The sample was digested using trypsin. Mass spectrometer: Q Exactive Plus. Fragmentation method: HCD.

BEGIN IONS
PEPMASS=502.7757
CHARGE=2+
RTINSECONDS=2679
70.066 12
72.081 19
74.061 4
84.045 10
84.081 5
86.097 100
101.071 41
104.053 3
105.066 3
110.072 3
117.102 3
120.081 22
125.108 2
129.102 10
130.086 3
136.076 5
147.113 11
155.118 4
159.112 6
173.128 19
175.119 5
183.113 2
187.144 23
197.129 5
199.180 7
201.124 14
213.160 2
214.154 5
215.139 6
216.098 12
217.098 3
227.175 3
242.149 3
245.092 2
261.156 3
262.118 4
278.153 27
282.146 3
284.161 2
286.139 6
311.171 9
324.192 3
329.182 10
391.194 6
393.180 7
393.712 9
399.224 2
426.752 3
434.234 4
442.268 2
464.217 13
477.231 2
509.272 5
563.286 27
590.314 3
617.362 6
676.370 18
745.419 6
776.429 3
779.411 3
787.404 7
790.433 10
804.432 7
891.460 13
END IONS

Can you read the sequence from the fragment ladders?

Precursor m/z 502.7757 at 2+ works out to 1003.537 Da neutral mass.

Reading the y ions from the C-terminus, with water plus a proton (19.018) as the start:
y1 147.113: +128.095 = K
y2 278.153: +131.040 = M
y3 393.180: +115.027 = D
y4 464.217: +71.037 = A
y5 563.286: +99.069 = V
y6 676.370: +113.084 = L/I
y7 804.432: +128.062 = Q
y8 891.460: +87.028 = S
How far from the last y ion to MH+? 113.08 = L/I

In the b series, reading runs from the N-terminus and begins at a proton (1.007):
b2 201.124: +200.117 = a gap, perhaps L/I + S, or T + V
b3 329.182: +128.058 = Q
b4 442.268: +113.086 = L/I

The spectrum is assigned to LSQIVADMK, calculated mass 1003.537 Da. The steps do not tell L from I, so the letters chosen there are not shown by the ladders.

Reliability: 0.99
Labelled peaks: [(72.081, "immonium V"), (84.045, "immonium Q-NH3"), (84.081, "immonium K-NH3"), (86.097, "immonium L/I"), (101.071, "immonium Q"), (104.053, "immonium M"), (129.102, "y1-H2O"), (130.086, "y1-NH3"), (147.113, "y1"), (173.128, "a2"), (183.113, "b2-H2O"), (201.124, "b2"), (213.160, "internal-IV"), (214.154, "internal-QI-CO"), (216.098, "internal-SQ"), (242.149, "internal-QI"), (278.153, "y2"), (282.146, "y5 2+"), (286.139, "internal-VAD"), (311.171, "b3-H2O"), (329.182, "b3"), (393.180, "y3"), (393.712, "y7-H2O 2+"), (399.224, "internal-IVAD"), (442.268, "b4"), (464.217, "y4"), (563.286, "y5"), (676.370, "y6"), (787.404, "y7-NH3"), (804.432, "y7"), (891.460, "y8")]